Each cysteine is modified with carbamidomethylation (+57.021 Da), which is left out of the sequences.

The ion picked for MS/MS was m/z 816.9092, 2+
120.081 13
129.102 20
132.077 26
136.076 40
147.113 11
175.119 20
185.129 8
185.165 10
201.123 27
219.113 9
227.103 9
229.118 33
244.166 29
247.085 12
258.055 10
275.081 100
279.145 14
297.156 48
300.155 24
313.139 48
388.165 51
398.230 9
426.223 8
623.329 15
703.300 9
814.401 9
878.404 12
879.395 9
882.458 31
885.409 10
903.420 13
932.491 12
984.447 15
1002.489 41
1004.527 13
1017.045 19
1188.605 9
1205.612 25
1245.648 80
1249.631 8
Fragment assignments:
ion	m/z
F immonium	120.081
y1-H2O	129.102
y1	147.113
y2	244.166
a2	247.085
b2-NH3	258.055
b2	275.081
b3	388.165
y12++	623.329
y12	1245.648
Proposed sequence: NCIPGSADFQSLVPK - fairly confident
Mass error: +3.7 ppm | Explained intensity: 37% | Bonds covered: 4 of 14 | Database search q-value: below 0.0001 | Observed mass: 1631.804 Da

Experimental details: The study covers Homo sapiens and Mus musculus. Experimental condition: strain: hiPSC-derived induced neurons; material: induced neurons; time: 3 weeks; extract: postsynaptic density fraction. The digesting enzyme was trypsin. Mass spectrometer Q Exactive, fragmentation HCD.